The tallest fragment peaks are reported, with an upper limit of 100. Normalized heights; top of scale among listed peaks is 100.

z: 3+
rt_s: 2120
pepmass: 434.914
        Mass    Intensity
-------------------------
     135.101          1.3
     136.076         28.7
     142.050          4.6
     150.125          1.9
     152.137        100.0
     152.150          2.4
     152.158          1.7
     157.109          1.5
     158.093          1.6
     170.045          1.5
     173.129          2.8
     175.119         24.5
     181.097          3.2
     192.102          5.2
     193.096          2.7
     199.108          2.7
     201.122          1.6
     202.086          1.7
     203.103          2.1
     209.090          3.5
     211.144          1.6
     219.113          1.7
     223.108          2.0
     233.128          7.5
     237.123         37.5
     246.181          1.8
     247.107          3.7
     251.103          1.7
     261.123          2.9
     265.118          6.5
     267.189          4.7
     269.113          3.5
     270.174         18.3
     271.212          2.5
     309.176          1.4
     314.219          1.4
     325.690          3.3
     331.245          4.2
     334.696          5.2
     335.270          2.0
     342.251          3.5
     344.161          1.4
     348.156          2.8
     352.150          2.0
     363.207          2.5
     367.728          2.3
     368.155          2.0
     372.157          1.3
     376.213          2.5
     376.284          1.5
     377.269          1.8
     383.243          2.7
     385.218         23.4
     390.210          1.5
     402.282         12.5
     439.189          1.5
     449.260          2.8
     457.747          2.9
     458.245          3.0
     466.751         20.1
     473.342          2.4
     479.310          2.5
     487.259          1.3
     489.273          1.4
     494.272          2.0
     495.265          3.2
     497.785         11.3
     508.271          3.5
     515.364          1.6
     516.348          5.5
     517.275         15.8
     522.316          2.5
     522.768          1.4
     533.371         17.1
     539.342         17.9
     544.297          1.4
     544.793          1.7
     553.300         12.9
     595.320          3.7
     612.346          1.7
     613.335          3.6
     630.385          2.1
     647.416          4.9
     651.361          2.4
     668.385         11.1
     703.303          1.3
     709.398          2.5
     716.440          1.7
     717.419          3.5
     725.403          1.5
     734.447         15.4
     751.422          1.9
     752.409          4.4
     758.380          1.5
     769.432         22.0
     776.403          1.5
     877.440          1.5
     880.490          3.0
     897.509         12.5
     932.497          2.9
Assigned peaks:
175.119 → y1
335.270 → y2
533.371 → y4
267.189 → y4++
647.416 → y5
734.447 → y6
367.728 → y6++
897.509 → y7
449.260 → y7++
497.785 → y8++
309.176 → b2
157.109 → y1-H2O
158.093 → y1-NH3
515.364 → y4-H2O
516.348 → y4-NH3
630.385 → y5-NH3
716.440 → y6-H2O
717.419 → y6-NH3
880.490 → y7-NH3
489.273 → y8-NH3++
553.300 → y9-H2O++
152.137 → a1
181.097 → PT-H2O internal
199.108 → PT internal
223.108 → YS-CO internal
233.128 → PY-CO internal
251.103 → YS internal
261.123 → PY internal
348.156 → PYS internal
136.076 → immonium Y
Hits: {"[Dimethyl:2H(4)]-FEPYSNPTK[Dimethyl:2H(4)]R": "strong"}
Chemical formula: C60H83[2H]8N15O17; Calculated monoisotopic mass: 1301.7220 Da; Intensity explained: 46%; Cleavages seen: 7 of 9; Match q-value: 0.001; Taxon: Mus musculus; Observed mass: 1301.720 Da; Residues the ladder does not order: F1-E2, P7-T8

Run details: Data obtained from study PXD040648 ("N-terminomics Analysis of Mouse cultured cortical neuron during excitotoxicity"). The sample under study is from Mus musculus. Enzyme used for proteolysis: trypsin. Recorded with HCD fragmentation (instrument: LTQ Orbitrap).